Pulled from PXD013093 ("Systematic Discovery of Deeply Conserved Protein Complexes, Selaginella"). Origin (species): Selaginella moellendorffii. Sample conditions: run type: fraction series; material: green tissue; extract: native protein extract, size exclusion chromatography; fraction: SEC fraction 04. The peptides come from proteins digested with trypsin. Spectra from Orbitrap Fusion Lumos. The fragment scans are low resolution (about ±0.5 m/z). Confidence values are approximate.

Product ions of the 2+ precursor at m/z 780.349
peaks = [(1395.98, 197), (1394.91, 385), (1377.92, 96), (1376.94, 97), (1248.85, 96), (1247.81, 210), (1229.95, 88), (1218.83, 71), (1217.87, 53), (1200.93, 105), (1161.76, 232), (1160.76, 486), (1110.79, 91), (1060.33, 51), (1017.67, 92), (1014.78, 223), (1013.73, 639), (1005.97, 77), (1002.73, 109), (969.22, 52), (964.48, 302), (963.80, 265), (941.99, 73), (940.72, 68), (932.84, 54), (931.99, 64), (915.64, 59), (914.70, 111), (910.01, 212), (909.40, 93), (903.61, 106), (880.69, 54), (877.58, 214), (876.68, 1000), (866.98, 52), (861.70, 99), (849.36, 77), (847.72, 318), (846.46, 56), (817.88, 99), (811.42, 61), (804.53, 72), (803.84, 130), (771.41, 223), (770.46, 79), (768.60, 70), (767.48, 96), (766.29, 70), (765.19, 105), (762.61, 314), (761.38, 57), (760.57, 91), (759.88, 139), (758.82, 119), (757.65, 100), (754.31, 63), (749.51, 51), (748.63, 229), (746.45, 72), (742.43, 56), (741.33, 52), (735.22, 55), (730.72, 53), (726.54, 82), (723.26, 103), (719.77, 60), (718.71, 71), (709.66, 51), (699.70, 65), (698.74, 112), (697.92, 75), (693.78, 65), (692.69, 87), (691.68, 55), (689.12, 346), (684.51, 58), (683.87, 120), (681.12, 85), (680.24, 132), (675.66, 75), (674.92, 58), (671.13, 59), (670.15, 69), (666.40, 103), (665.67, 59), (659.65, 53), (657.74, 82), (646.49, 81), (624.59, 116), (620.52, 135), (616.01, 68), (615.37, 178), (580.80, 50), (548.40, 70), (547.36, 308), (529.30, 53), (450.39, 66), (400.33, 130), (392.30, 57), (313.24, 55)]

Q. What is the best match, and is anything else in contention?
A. {"DINSLHSFVM(ox)SFM(ox)": 0.99}

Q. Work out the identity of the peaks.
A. y2 = 313.24, y3 = 400.33, y4-H2O = 529.30, y4 = 547.36, y4 iso1 = 548.40, b11++ = 624.59, y5 = 646.49, y11++ = 666.40, y12++ = 723.26, b7 = 767.48, p-H2O++ = 771.41, y7 = 880.69, b8 = 914.70, b8 iso1 = 915.64, b9 = 1013.73, b9 iso1 = 1014.78, y8 = 1017.67, b10 = 1160.76, b10 iso1 = 1161.76, y10 = 1217.87, b11 = 1247.81, b11 iso1 = 1248.85, b12 = 1394.91, b12 iso1 = 1395.98

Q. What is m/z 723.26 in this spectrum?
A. The signal at m/z 723.26 corresponds to y12++, namely the last 12 residues (INSLHSFVMSFM), charge 2+.